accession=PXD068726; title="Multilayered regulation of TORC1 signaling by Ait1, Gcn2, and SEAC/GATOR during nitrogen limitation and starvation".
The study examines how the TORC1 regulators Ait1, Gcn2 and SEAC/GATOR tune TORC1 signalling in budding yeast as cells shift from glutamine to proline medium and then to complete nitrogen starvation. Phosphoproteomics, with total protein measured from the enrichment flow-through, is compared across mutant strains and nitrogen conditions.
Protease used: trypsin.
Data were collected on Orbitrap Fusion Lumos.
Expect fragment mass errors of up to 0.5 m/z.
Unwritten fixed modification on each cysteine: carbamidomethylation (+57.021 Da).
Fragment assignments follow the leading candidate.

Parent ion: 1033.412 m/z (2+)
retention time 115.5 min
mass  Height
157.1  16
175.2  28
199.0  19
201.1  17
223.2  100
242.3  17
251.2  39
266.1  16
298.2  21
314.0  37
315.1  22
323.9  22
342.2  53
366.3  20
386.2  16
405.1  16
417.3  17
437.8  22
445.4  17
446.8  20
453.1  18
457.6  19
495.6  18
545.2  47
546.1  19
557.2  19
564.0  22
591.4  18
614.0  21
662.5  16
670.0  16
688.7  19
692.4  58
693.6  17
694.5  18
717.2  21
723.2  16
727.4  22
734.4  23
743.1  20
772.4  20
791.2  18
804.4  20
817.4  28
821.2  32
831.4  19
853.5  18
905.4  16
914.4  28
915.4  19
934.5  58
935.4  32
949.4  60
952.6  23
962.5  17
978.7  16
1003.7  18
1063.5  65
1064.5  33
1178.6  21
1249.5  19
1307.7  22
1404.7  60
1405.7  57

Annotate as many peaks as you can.
y1 175.2 | y3 417.3 | y5 545.2 | y6 692.4 | y7 821.2 | y8 934.5 | y9 1063.5 | y10 1178.6 | y11 1307.7 | y12 1404.7 | b2 251.2 | b3 366.3 | y1-H2O 157.1 | y7-NH3 804.4 | b8-H3PO4 905.4 | a2 223.2 | y5 13C 546.1 | y6 13C 693.6 | y8 13C 935.4 | y9 13C 1064.5 | y12 13C 1405.7

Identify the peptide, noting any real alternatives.
SYDT[Phospho]DPEDELEFGANQR [strong, 95%]; or S[Phospho]YDTDPEDELEFGANQR [very weak, 5%]
These differ only in where the modification sits.

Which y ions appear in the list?
y1, y3, y5, y6, y7, y8, y9, y10, y11 and y12.

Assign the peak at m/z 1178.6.
The peak at m/z 1178.6 comes from y10, that is, the last 10 residues (DELEFGANQR), charge 1+.